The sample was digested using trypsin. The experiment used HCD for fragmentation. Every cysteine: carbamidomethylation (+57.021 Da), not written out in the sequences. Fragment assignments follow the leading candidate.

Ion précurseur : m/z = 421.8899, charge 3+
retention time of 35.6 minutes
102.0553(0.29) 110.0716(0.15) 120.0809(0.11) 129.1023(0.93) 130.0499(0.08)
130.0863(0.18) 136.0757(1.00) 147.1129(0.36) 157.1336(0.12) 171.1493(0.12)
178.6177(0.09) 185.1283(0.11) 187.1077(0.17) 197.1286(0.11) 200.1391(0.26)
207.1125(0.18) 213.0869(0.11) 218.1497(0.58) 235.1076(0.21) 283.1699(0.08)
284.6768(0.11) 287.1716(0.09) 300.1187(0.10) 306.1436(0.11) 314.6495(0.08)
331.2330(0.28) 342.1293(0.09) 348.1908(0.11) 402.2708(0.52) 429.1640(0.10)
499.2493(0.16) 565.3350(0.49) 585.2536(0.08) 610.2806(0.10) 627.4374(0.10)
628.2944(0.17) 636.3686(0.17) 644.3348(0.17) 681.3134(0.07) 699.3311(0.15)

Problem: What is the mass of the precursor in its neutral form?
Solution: Evaluating 3 × (m/z − 1.00728) gives 1262.648 Da.

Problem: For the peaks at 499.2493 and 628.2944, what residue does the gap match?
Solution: Here the gap is 129.0451, a match for glutamate (E) with its residue mass of 129.0426.

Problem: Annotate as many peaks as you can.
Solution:
147.1129 y1 +K
218.1497 y2 +A
331.2330 y3 +I
402.2708 y4 +A
565.3350 y5 +Y
283.1699 y5^2
636.3686 y6 +A
200.1391 b2 +AK
287.1716 b3 +S
499.2493 b5 +PD
628.2944 b6 +E
314.6495 b6^2
699.3311 b7 +A
129.1023 y1-H2O
130.0863 y1-NH3
610.2806 b6-H2O
681.3134 b7-H2O
157.1336 internal-AI-CO
185.1283 internal-AI
207.1125 internal-AY-CO
213.0869 internal-PD
235.1076 internal-AY
300.1187 internal-SPD
306.1436 internal-AYA
342.1293 internal-PDE
348.1908 internal-YAI
429.1640 internal-SPDE
102.0553 imm E
136.0757 imm Y

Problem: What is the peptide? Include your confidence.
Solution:
- AKSPDEAYAIAK (99%)

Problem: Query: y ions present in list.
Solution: y1, y2, y3, y4, y5 and y6.